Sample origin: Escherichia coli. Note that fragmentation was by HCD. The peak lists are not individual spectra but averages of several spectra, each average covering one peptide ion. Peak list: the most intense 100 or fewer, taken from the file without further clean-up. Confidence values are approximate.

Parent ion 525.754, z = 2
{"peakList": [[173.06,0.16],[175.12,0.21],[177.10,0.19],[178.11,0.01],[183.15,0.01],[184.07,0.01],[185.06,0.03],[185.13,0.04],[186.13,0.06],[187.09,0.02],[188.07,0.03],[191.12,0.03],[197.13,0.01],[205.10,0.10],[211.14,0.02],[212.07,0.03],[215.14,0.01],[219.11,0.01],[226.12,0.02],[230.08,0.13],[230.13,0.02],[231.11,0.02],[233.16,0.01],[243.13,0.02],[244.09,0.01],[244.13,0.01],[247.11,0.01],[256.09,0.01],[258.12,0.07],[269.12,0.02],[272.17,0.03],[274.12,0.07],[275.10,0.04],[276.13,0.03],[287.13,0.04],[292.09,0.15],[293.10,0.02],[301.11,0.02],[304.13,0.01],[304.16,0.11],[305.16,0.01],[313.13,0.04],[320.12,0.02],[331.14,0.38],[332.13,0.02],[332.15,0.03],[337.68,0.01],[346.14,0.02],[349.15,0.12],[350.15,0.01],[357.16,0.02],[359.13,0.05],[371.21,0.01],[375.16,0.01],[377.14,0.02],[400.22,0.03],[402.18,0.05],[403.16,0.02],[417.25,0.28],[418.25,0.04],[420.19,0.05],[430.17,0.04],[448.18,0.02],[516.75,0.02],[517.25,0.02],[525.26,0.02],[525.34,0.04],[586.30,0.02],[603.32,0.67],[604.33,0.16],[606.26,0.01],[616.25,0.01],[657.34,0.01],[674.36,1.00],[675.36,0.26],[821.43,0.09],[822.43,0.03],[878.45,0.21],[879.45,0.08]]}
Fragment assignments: 175.12 -> y1 +R, 304.16 -> y2 +E, 417.25 -> y3 +I, 603.32 -> y4 +W, 674.36 -> y5 +A, 337.68 -> y5++, 821.43 -> y6 +F, 878.45 -> y7 +G, 173.06 -> b2 +GD, 230.08 -> b3 +G, 377.14 -> b4 +F, 448.18 -> b5 +A, 287.13 -> y2-NH3, 400.22 -> y3-NH3, 586.30 -> y4-NH3, 657.34 -> y5-NH3, 212.07 -> b3-H2O, 359.13 -> b4-H2O, 430.17 -> b5-H2O, 616.25 -> b6-H2O, 349.15 -> a4, 420.19 -> a5, 516.75 -> p-H2O++, 177.10 -> GF-CO internal, 191.12 -> FA-CO internal, 205.10 -> GF internal, 215.14 -> IE-CO internal, 219.11 -> FA internal, 230.13 -> AW-CO internal, 243.13 -> IE internal, 258.12 -> AW internal, 276.13 -> GFA internal, 320.12 -> DGF internal, 371.21 -> AWI internal, 178.11 -> GF-CO internal iso1, 305.16 -> y2 iso1, 350.15 -> a4 iso1, 418.25 -> y3 iso1, 517.25 -> p-H2O++ iso1, 604.33 -> y4 iso1, 675.36 -> y5 iso1, 822.43 -> y6 iso1, 879.45 -> y7 iso1
Top candidate: GDGFAWIER
Certainty: near certain, 99%
Modified residues: none | Elemental formula: C48H67N13O14 | Theoretical neutral mass: 1049.4930 Da | Matched intensity: 77% | Backbone bonds with an ion: 7 of 8 | Organism: Escherichia coli